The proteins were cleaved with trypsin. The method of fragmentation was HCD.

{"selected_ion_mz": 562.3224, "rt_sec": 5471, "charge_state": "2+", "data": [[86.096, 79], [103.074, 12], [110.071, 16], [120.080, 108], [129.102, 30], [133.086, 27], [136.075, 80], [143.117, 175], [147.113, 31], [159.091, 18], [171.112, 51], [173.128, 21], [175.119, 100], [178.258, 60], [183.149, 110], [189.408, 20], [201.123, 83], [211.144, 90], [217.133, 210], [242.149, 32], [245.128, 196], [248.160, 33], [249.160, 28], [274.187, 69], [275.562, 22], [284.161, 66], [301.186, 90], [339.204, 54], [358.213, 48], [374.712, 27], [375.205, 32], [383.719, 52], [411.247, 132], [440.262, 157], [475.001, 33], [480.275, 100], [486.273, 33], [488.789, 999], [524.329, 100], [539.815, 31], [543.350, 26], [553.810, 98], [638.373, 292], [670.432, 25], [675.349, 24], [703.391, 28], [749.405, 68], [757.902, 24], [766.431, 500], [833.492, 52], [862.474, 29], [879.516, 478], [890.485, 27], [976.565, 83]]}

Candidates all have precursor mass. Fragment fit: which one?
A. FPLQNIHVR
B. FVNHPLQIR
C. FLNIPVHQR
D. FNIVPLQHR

Answer: A

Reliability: 99%
Peaks accounted for: [(175.119, "y1"), (274.187, "y2"), (411.247, "y3"), (524.329, "y4"), (638.373, "y5"), (766.431, "y6"), (383.719, "y6^2"), (879.516, "y7"), (440.262, "y7^2"), (976.565, "y8"), (488.789, "y8^2"), (245.128, "b2"), (358.213, "b3"), (486.273, "b4"), (749.405, "y6-NH3"), (375.205, "y6-NH3^2"), (480.275, "y8-NH3^2"), (217.133, "a2"), (553.810, "prec-NH3^2"), (183.149, "internal-PL-CO"), (211.144, "internal-PL"), (242.149, "internal-LQ"), (339.204, "internal-PLQ"), (703.391, "internal-PLQNIH"), (86.096, "imm(L/I)"), (110.071, "imm(H)"), (120.080, "imm(F)")]